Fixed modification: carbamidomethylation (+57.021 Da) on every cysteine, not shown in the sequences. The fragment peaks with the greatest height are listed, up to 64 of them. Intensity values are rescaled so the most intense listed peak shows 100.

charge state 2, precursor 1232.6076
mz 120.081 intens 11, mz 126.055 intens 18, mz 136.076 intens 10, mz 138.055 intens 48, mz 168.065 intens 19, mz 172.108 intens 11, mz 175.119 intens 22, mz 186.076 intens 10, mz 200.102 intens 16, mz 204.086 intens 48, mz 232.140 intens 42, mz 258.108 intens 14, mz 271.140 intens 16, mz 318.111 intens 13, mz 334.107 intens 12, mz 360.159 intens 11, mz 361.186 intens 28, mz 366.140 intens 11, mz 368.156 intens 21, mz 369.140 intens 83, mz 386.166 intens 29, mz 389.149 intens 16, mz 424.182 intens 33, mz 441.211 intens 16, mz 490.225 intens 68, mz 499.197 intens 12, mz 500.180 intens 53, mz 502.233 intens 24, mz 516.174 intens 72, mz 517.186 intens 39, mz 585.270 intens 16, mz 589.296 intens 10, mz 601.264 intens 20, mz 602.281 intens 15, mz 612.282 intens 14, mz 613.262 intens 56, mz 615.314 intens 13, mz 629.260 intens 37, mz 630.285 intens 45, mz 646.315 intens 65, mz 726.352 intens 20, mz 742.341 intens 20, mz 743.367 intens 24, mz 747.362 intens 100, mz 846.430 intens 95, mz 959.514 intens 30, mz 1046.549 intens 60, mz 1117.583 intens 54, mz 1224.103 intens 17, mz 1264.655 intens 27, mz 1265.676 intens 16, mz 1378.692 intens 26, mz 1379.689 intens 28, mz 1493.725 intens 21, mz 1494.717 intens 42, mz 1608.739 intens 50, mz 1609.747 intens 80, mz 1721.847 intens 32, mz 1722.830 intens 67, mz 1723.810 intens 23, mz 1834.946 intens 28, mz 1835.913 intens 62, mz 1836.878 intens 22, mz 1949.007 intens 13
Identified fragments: y1 at 175.119, y2 at 232.140, y3 at 361.186, y4 at 490.225, y5 at 589.296, y6 at 646.315, y7 at 747.362, y8 at 846.430, y9 at 959.514, y10 at 1046.549, y11 at 1117.583, y12 at 1264.655, y13 at 1378.692, y14 at 1493.725, y15 at 1608.739, y16 at 1721.847, b2 at 200.102, b3 at 271.140, b4 at 386.166, b6 at 630.285, b7 at 743.367, b4-H2O at 368.156, b4-NH3 at 369.140, b5-H2O at 499.197, b5-NH3 at 500.180, b6-H2O at 612.282, b6-NH3 at 613.262, b7-NH3 at 726.352, a2 at 172.108, parent-NH3++ at 1224.103, int(AAD) at 258.108, int(ADM) at 318.111, int(DMI) at 360.159, int(AADM) at 389.149, F immonium at 120.081, y13 iso1 at 1379.689, y15 iso1 at 1609.747
Match: QAADMILLDDNFASIVTGVEEGR 99%
Precursor mass error: +2.2 ppm
Intensity explained: 64%

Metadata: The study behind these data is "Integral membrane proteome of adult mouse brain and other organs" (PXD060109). Sampled organism(s): Mus musculus. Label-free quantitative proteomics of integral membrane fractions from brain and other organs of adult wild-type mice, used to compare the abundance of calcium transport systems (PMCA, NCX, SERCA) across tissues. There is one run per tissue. Experimental condition: genotype: wild type; material: forebrain; extract: integral membrane fraction (carbonate-extracted); time: adult. The digest was prepared with trypsin.